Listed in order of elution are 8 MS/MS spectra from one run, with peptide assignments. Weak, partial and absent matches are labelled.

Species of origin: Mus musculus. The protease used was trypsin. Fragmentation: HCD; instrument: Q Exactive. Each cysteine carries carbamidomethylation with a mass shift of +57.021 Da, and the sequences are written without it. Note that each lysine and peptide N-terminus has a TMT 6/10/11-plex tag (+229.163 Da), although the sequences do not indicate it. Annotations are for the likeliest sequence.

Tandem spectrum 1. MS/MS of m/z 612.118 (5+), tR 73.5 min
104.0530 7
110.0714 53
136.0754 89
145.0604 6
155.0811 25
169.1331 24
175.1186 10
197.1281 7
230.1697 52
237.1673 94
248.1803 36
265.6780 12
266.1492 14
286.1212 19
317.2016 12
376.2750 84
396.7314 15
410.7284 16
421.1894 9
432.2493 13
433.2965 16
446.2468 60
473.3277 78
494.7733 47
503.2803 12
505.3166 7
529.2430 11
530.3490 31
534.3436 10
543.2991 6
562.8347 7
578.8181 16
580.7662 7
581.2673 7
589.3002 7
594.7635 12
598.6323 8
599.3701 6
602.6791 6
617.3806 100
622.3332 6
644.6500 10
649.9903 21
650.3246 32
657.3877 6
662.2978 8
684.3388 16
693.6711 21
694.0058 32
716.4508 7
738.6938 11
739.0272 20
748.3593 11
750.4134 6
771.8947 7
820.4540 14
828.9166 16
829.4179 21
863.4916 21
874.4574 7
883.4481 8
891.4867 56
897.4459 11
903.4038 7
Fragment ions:
104.0530: immonium M
110.0714: immonium H
136.0754: immonium Y
145.0604: int SG
155.0811: int PG
169.1331: int PV-CO
197.1281: int PV
230.1697: cleaved tag
237.1673: y2++
265.6780: y3++
266.1492: int APP
286.1212: int PGM
376.2750: y1
410.7284: b5++
446.2468: b6++
473.3277: y2
494.7733: b7++
530.3490: y3
543.2991: b8++
578.8181: b9++
598.6323: b15+++
599.3701: y4-H2O
617.3806: y4
622.3332: b10++
649.9903: b17+++
650.3246: b17+++ M+1
657.3877: b4
693.6711: b18+++
694.0058: b18+++ M+1
716.4508: y5
771.8947: b13++
820.4540: b5
828.9166: b14++
829.4179: b14++ M+1
863.4916: a6
874.4574: b6-NH3
891.4867: b6
897.4459: b15++
Interpretation: REAAYAPPASGNQNHPGMYPVSGPK isolated at M+2
Assignment confidence: 0.99
Intensity explained: 79%

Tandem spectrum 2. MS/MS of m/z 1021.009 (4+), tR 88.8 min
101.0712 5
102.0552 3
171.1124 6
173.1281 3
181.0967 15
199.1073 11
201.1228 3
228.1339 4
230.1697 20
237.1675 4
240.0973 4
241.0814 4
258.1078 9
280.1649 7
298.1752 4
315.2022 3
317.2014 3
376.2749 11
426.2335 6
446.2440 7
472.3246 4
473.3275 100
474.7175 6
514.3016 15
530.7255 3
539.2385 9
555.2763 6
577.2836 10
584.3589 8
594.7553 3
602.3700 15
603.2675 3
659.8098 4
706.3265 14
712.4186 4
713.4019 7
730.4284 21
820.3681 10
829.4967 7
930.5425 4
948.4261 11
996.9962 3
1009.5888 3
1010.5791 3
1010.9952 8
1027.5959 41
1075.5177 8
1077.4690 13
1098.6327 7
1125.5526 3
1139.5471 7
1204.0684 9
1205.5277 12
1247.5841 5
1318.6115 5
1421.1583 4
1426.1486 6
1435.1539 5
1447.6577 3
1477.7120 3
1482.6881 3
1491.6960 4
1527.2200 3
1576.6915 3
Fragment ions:
101.0712: immonium Q
102.0552: immonium E
171.1124: int PT-CO
173.1281: int SL-CO
181.0967: int PT-H2O
199.1073: int PT
201.1228: int SL
228.1339: int VQ
230.1697: cleaved tag
237.1675: y2++
240.0973: int QE-H2O
258.1078: int QE
280.1649: int PTV-H2O
298.1752: int PTV
317.2014: b1
376.2749: y1
426.2335: int PTVQ
446.2440: b2
473.3275: y2
514.3016: y7++
555.2763: int PTVQE
577.2836: b3
584.3589: y3-H2O
602.3700: y3
706.3265: b4
712.4186: y4-H2O
713.4019: y4-NH3
730.4284: y4
820.3681: b5
829.4967: y5
930.5425: y6
948.4261: b6
1009.5888: y7-H2O
1010.5791: y7-NH3
1010.9952: b13++
1027.5959: y7
1075.5177: b14++
1077.4690: b7
1098.6327: y8
1139.5471: b15++
1204.0684: b16++
1205.5277: b8
1247.5841: b17++
1318.6115: b9
1426.1486: b22-H2O++
1435.1539: b22++
1447.6577: b10
1482.6881: b23-H2O++
1491.6960: b23++
1527.2200: b24++
1576.6915: b11
Interpretation: SEMENQEQIEESKEQESSSGGSLAPTVQEPK isolated at M+1
Assignment confidence: 0.99
Intensity explained: 91%

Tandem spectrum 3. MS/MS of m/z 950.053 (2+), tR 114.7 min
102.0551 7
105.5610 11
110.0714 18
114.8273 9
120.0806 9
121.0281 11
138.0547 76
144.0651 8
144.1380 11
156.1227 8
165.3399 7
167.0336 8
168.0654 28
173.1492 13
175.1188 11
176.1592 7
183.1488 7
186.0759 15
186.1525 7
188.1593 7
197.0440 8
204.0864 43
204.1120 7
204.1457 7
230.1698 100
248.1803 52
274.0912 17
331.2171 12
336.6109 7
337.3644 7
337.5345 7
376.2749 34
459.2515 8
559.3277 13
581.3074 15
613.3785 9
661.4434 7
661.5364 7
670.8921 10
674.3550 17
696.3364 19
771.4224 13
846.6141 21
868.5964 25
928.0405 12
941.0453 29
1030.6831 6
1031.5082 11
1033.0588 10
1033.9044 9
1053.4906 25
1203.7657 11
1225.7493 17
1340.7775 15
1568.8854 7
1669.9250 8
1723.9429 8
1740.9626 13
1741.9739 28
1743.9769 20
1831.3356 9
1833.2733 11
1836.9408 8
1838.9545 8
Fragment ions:
230.1698: cleaved tag
331.2171: b1
376.2749: y1
559.3277: b3
613.3785: y6++
670.8921: y7++
674.3550: b4
846.6141: y3
941.0453: precursor-H2O++
1053.4906: b7
1225.7493: y6
1340.7775: y7
1568.8854: y9
Interpretation: TIDDLEDKLK with a sodium ion in place of a proton (+21.982 Da); the site is not settled
Assignment confidence: 0.90

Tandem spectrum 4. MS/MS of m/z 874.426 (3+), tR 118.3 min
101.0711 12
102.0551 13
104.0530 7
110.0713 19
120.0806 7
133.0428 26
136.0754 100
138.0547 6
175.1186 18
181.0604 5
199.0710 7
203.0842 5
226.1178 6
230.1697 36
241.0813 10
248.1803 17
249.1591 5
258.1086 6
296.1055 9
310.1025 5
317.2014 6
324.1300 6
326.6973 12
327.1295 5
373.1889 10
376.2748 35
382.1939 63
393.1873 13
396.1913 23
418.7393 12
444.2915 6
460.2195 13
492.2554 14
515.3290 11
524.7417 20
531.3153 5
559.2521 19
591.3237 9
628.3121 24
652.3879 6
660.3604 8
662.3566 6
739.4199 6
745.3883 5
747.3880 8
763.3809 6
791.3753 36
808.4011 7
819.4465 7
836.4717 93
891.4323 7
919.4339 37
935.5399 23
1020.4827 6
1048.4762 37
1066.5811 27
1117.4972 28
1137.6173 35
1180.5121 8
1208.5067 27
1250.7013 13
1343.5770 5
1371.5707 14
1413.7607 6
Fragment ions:
101.0711: immonium Q
102.0551: immonium E
104.0530: immonium M
110.0713: immonium H
133.0428: immonium C(cam)
136.0754: immonium Y
175.1186: y1
203.0842: int AM
230.1697: cleaved tag
258.1086: int QE
317.2014: b1
326.6973: y6++
393.1873: int PSHA
418.7393: y8++
444.2915: y4
492.2554: int PSHAV
515.3290: y5
591.3237: int PSHAVV
628.3121: b4
652.3879: y6
739.4199: y7
763.3809: a5
791.3753: b5
819.4465: y8-NH3
836.4717: y8
919.4339: b6
935.5399: y9
1020.4827: a7
1048.4762: b7
1066.5811: y10
1137.6173: y11
1180.5121: a8
1208.5067: b8
1250.7013: y12
1343.5770: a9
1371.5707: b9
1413.7607: y13
Interpretation: SVD[Dehydrated]DYQECYLAMVPSHAVVAR
Assignment confidence: 0.45
Other contenders: SVDD[Dehydrated]YQECYLAMVPSHAVVAR, probability 0.45
The doubt is over which residue is modified.

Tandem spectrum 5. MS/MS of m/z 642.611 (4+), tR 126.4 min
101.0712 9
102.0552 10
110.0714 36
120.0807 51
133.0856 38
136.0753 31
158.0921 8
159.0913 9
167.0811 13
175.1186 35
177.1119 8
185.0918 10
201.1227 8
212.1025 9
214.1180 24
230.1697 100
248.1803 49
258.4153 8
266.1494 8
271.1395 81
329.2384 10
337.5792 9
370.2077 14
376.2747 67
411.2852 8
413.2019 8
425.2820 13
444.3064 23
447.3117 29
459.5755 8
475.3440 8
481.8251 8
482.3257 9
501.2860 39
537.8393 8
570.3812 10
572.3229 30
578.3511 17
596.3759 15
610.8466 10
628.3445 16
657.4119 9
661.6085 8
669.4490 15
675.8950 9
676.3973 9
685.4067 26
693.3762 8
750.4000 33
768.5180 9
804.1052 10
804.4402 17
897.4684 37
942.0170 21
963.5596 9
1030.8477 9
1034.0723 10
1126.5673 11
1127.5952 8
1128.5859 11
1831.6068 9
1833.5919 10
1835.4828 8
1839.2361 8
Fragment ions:
102.0552: immonium E
120.0807: immonium F
230.1697: cleaved tag
329.2384: b1
376.2747: y1
413.2019: int PSVE
444.3064: y4++
501.2860: b3
572.3229: b4
628.3445: y13+++
657.4119: a5
685.4067: b5
942.0170: y13++
1034.0723: y15++
Interpretation: VGDAIPSVEVFEGEPGKK and a sodium ion in place of a proton (+21.982 Da), position not fixed by the fragments
Assignment confidence: 0.40

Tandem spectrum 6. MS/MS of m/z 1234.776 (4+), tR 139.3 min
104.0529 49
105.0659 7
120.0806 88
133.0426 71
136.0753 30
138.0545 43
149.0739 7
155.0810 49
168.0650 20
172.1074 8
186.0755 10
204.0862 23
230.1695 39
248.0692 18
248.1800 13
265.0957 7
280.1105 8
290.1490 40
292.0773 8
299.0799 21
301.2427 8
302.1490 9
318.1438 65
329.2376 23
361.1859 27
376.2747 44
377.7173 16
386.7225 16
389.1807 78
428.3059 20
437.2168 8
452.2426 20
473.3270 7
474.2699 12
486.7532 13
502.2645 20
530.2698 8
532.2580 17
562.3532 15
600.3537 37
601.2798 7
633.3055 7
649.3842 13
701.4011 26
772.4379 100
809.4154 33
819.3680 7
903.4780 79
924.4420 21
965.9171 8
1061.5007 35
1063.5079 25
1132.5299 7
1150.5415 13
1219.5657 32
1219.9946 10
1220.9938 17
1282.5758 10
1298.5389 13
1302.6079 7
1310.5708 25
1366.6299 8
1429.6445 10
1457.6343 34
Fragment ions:
104.0529: immonium M
120.0806: immonium F
133.0426: immonium C(cam)
136.0753: immonium Y
230.1695: cleaved tag
248.0692: int CS
292.0773: int MC
301.2427: a1
318.1438: int FP[Oxidation]G
329.2376: b1
376.2747: y1
428.3059: b2
562.3532: y2
600.3537: b4
601.2798: y8-H2O++
649.3842: y3
701.4011: b5
772.4379: b6
809.4154: y4
903.4780: b7
924.4420: y5
1061.5007: y6
1063.5079: b8
1132.5299: b9-H2O
1150.5415: b9
1219.5657: y8
1282.5758: a10
1310.5708: b10
1429.6445: a11
1457.6343: b11
Interpretation: VVGDTAMCSCFP[Oxidation]GYAIMADGVSCEDQDECLMGTHDCSWK isolated at M+2
Assignment confidence: 0.55
Other contenders: VVGDTAMCSCFPGYAIMADGVSCEDQDECLM[Oxidation]GTHDCSWK isolated at M+2, probability 0.20; VVGDTAMCSCFPGYAIM[Oxidation]ADGVSCEDQDECLMGTHDCSWK isolated at M+2, probability 0.10
The doubt is over which residue is modified.

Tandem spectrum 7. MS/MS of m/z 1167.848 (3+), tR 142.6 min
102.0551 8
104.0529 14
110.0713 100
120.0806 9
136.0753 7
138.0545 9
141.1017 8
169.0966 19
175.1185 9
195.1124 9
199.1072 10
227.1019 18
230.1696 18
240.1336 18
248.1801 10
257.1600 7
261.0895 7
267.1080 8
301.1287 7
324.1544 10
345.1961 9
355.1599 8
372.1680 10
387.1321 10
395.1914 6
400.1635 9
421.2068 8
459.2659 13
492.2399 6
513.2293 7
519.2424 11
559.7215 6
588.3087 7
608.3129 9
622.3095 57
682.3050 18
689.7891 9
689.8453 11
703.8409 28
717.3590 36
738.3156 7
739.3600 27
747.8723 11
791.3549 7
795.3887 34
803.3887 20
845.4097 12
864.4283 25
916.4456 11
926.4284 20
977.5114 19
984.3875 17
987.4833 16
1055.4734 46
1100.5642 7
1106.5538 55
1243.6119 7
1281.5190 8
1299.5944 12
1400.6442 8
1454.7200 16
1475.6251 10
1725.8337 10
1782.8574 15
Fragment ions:
102.0551: immonium E
104.0529: immonium M
110.0713: immonium H
136.0753: immonium Y
230.1696: cleaved tag
240.1336: int PAA
324.1544: int PEP
387.1321: int CPE
395.1914: int PPEA
400.1635: int PAAC
421.2068: int PEPP
513.2293: y4
519.2424: b2
682.3050: b3
689.7891: y13++
738.3156: y14++
795.3887: b4
926.4284: b5
984.3875: y9
1055.4734: b6
1281.5190: y12
1299.5944: b8
1400.6442: b9
1475.6251: y14
Interpretation: CEYLMELMTPAACPEPPPEAPSDGDHDEL isolated at M+1
Assignment confidence: 0.90
Intensity explained: 41%

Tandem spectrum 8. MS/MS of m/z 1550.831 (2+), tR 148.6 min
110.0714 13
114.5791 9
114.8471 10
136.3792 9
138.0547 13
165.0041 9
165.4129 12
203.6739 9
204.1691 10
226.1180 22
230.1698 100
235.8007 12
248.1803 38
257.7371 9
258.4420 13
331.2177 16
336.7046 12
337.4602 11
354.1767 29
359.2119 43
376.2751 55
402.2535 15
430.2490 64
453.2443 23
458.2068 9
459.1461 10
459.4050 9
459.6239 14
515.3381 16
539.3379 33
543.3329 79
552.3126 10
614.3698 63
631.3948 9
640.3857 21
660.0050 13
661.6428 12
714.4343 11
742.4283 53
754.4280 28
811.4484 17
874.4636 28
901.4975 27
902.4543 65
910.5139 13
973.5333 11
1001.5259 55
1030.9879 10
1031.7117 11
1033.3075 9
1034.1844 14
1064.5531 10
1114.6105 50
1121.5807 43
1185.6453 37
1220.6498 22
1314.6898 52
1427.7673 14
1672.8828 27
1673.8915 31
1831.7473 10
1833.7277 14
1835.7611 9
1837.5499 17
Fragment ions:
226.1180: int PQ
230.1698: cleaved tag
331.2177: a1
354.1767: int PQQ
359.2119: b1
376.2751: y1
402.2535: a2
430.2490: b2
453.2443: int PQQV
515.3381: a3
539.3379: y2
543.3329: b3
552.3126: int PQQVV
614.3698: b4
640.3857: y3
714.4343: a5
742.4283: b5
754.4280: y4
874.4636: a6
901.4975: y5
902.4543: b6
973.5333: a7
1001.5259: b7
1064.5531: y6
1114.6105: b8
1121.5807: y7
1185.6453: b9
1220.6498: y8
1314.6898: b10
1427.7673: b11
1672.8828: y12
1673.8915: y12 M+1
Interpretation: EALAQCVLAEIPQQVVGYFNTYK isolated at M+1
Assignment confidence: 0.99
Intensity explained: 75%